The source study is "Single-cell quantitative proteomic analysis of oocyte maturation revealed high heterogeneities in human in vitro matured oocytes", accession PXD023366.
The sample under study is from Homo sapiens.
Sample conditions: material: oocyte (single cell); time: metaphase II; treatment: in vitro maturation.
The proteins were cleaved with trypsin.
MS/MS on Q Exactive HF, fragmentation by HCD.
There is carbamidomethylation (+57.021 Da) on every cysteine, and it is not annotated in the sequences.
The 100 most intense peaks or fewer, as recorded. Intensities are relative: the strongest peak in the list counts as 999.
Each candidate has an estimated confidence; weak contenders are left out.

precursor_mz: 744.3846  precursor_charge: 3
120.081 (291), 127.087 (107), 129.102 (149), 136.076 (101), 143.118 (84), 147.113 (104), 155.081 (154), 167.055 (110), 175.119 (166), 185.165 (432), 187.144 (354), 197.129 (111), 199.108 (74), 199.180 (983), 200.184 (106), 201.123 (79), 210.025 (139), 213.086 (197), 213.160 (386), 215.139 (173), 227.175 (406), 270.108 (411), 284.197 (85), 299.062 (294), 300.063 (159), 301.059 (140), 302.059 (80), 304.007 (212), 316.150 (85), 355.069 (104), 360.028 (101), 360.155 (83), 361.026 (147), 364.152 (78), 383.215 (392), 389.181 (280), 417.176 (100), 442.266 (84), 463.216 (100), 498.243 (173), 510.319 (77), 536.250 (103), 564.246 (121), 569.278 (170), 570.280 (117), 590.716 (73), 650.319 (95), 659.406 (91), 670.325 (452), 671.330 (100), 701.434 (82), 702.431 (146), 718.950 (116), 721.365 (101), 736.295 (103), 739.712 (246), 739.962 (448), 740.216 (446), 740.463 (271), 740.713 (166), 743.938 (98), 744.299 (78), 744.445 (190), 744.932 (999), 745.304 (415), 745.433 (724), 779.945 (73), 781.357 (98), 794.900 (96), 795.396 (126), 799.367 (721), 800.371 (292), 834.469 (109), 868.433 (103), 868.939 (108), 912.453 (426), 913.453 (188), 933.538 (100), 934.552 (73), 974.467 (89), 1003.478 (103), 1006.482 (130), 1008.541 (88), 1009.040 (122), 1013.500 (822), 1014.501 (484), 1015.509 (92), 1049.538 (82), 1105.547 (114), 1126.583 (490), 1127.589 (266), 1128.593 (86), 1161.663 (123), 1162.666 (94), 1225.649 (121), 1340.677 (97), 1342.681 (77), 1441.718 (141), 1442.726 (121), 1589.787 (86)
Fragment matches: 120.08: immonium F | 127.09: internal-GP-CO | 155.08: internal-GP | 175.12: y1 | 185.17: internal-VI-CO | 187.14: internal-IT-CO | 197.13: internal-IT-H2O | 199.18: a2 | 200.18: a2+i | 213.09: internal-PD | 213.16: internal-VI | 215.14: internal-IT | 227.18: b2 | 270.11: internal-GPD | 284.20: b3 | 316.15: internal-TDV | 360.16: internal-PDF | 364.15: internal-FTD | 383.22: y3 | 417.18: internal-GPDF | 463.22: internal-FTDV | 498.24: y4 | 569.28: y5 | 570.28: y5+i | 670.33: y6 | 671.33: y6+i | 721.37: y13^2 | 781.36: y7-H2O | 794.90: y14^2 | 795.40: y14^2+i | 799.37: y7 | 800.37: y7+i | 868.43: y15^2 | 868.94: y15^2+i | 912.45: y8 | 913.45: y8+i | 974.47: y17^2 | 1006.48: b9 | 1013.50: y9 | 1014.50: y9+i | 1015.51: y9+2i | 1105.55: b10 | 1126.58: y10 | 1127.59: y10+i | 1128.59: y10+2i | 1225.65: y11 | 1340.68: y12 | 1441.72: y13 | 1442.73: y13+i
Best match: LLGPDFFTDVITIETADHAR 99%
Modified residues: none | Molecular formula: C101H155N25O32 | Matched intensity: 57% | Bond coverage: 16 of 19 | Source protein: Major vault protein (MVP, Q14764) | Protein positions: 517-536 | Observed mass: 2230.132 Da | Specificity: one end was not made by the enzyme | Order taken from the database: P4-D5, H18-A19